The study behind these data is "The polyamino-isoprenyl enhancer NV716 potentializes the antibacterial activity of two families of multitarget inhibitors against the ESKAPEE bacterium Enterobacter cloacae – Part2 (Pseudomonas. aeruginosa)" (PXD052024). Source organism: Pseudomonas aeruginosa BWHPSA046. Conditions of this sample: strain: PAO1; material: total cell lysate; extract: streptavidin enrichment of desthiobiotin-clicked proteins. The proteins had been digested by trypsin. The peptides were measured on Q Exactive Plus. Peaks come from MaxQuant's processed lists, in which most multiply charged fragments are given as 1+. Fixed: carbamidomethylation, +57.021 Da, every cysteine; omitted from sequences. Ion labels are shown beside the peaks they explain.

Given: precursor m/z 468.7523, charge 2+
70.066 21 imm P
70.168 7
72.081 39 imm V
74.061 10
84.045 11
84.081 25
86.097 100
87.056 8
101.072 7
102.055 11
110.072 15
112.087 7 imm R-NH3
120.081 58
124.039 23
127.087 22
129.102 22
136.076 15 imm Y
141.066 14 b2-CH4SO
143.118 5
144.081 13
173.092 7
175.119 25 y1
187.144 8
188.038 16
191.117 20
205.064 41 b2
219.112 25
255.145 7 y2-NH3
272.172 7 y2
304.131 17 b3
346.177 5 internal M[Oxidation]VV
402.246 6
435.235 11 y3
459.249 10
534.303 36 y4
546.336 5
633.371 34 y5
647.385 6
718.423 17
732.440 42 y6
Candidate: GM[Oxidation]VVVYPR
Reliability: secure
Mods: oxidation on M2
Formula: C42H69N11O11S
Calculated monoisotopic mass: 935.4899 Da
Intensity explained: 41%
Bond coverage: 6 of 7
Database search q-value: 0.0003
Neutral mass: 935.490 Da